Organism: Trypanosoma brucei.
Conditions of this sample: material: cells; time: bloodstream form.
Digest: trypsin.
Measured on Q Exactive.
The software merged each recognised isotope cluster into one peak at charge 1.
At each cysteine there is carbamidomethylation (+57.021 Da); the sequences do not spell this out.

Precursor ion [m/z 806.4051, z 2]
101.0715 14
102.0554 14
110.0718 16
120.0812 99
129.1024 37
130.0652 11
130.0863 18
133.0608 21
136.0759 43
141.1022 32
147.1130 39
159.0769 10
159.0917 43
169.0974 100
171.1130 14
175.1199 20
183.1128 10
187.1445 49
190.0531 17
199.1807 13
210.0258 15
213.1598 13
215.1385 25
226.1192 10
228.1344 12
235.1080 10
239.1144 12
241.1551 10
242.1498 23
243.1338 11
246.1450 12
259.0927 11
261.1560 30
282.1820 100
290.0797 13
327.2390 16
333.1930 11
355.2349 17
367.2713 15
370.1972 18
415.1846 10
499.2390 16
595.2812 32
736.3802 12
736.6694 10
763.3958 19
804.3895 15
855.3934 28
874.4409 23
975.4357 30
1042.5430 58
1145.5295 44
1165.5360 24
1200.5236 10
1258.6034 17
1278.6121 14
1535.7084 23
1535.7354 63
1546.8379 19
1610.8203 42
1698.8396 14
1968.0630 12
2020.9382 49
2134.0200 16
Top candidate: [+27.9949]-VIEEAPAPGLSVDMR (prob. 35%)
Measured neutral mass: 1610.796 Da
What each peak is:
  102.0554 imm E
  175.1199 y1
  213.1598 a2
  241.1551 b2
  370.1972 b3
  499.2390 b4
  874.4409 y8
  1042.5430 y10